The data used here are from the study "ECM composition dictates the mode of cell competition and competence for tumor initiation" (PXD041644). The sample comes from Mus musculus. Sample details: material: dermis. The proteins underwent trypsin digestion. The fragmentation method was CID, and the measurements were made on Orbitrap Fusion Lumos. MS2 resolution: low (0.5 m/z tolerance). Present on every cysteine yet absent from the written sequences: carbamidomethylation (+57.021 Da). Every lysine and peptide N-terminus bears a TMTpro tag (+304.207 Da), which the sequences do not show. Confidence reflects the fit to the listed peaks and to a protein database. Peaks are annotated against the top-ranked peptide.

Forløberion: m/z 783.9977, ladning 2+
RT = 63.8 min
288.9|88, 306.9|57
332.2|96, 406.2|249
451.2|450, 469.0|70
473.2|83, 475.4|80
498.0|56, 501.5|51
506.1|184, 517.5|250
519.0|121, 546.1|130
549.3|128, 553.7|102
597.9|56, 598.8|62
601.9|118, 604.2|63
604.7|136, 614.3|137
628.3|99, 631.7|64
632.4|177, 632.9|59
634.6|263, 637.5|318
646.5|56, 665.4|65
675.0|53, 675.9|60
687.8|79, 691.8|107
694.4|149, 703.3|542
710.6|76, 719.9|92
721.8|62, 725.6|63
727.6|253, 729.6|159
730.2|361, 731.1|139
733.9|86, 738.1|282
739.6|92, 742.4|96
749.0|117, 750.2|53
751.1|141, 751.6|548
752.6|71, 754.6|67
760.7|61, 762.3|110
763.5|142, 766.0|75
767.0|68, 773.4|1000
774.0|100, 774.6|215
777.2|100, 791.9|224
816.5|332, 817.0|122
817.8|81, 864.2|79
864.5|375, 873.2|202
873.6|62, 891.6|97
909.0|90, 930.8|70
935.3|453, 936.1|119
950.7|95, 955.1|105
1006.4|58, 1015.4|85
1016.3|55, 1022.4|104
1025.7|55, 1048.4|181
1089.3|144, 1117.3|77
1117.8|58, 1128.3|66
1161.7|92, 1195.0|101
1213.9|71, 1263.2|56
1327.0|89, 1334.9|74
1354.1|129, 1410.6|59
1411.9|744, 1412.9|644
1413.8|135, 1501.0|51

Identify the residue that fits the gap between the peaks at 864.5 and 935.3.
They sit 70.8 apart, and that matches alanine (A) (residue mass 71.0).

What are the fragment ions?
y1 (451.2); y2 (637.5); y3 (694.4); y4 (751.6); y5 (864.5); y6 (935.3); y7 (1048.4); y8 (1161.7); b1 (406.2); b3 (632.4); b4 (703.3); b5 (816.5); b6 (873.6); b2-H2O (501.5); b3-H2O (614.3); y4 13C (752.6)

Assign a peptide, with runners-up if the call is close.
{"TLLAIGGWK": 0.99}

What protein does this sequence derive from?
Chitinase-like protein 3 (Chil3, O35744), residues 92 to 100 (shared; other genes: 1).

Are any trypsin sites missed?
Missed sites: 0.

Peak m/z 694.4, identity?
For m/z 694.4, the assignment is y3: the last 3 residues (GWK), charge 1+.

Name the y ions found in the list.
y1, y2, y3, y4, y5, y6, y7 and y8.